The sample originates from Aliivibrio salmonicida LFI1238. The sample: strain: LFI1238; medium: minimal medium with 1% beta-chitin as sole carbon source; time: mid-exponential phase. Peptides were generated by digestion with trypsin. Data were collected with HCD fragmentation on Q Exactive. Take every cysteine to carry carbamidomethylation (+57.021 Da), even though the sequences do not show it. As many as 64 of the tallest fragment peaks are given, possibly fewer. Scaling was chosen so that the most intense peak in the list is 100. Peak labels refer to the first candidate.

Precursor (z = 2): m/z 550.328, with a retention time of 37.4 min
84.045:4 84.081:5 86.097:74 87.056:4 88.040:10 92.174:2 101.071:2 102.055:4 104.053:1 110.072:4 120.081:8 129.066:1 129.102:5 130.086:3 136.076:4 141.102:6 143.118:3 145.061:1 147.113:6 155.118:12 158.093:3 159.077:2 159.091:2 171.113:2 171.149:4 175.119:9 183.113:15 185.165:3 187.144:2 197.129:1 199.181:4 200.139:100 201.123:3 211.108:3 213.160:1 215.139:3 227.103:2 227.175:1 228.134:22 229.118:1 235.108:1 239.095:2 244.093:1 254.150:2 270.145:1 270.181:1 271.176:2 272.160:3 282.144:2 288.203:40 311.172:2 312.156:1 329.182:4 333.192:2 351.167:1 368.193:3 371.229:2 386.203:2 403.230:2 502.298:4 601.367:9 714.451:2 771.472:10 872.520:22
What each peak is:
ion	m/z
y1 +R	175.119
y2 +L	288.203
y3 +D	403.230
y4 +V	502.298
y5 +V	601.367
y6 +I	714.451
y7 +G	771.472
y8 +T	872.520
b2 +NI	228.134
b3 +T	329.182
b4 +G	386.203
y1-NH3	158.093
y2-NH3	271.176
b2-NH3	211.108
b3-H2O	311.172
b3-NH3	312.156
b4-H2O	368.193
a1	87.056
a2	200.139
int(GI-CO)	143.118
int(TG)	159.077
int(GI)	171.113
int(IV-CO)	185.165
int(IT-CO)	187.144
int(IT-H2O)	197.129
int(DL-CO)	201.123
int(IV)	213.160
int(IT)	215.139
int(DL)	229.118
int(ITG-H2O)	254.150
int(GIV)	270.181
int(ITG)	272.160
int(TGIV)	371.229
immonium L/I	86.097
immonium D	88.040
Peptide: NITGIVVDLR, probability 0.99
Elemental formula: C48H86N14O15; Share of listed intensity explained: 77%; Source protein: Tail-specific protease (prc, B6ELC6); Position in protein: 390-399